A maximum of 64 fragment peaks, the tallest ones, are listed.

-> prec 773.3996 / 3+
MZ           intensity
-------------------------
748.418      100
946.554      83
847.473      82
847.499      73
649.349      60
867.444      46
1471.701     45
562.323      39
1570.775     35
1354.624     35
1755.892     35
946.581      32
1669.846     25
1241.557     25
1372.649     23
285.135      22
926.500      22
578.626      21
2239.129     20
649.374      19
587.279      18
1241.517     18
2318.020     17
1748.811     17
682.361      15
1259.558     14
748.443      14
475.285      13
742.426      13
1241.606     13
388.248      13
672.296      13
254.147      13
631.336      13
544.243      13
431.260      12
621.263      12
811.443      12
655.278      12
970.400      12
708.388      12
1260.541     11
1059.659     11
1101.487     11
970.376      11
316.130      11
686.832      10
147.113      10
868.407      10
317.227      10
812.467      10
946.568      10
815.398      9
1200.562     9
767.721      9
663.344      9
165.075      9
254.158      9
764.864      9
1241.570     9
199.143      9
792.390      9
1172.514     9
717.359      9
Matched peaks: y1 at 147.113, internal VV at 199.143, b3-H2O at 254.147, internal PAM(+15.99) at 316.130, y3 at 317.227, y4 at 388.248, y5 at 475.285, internal PAM(+15.99)ID at 544.243, y6 at 562.323, b6 at 587.279, y7-H2O at 631.336, y7 at 649.349, b7-H2O at 682.361, y16-NH3(2+) at 708.388, y8 at 748.418, prec-NH3(3+) at 767.721, b8 at 815.398, y9 at 847.499, b9-H2O at 868.407, y10 at 946.554, y11 at 1059.659, b13 at 1172.514, b14-H2O at 1241.557, b14 at 1259.558, b14 13C at 1260.541, b15-H2O at 1354.624, b15 at 1372.649, b16 at 1471.701, b17 at 1570.775, b18 at 1669.846
Top candidate: ATVPAM(+15.99)IDAGN(+0.98)GGSIVVVSSSAGLK
Certainty: 95%
Chemical formula: C98H168N26O36S; Calculated mass: 2317.1835 Da; Error: -2.8 ppm; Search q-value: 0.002; Residues the ladder does not order: A1-M6, I7-D8, A9-G13, G23-L24

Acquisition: Experimental condition: organism: Mycobacterium bovis BCG; medium: Sauton medium; extract: SDS-PAGE gel band, in-gel trypsin digest. Protein cleavage by trypsin. Spectra from TripleTOF 5600.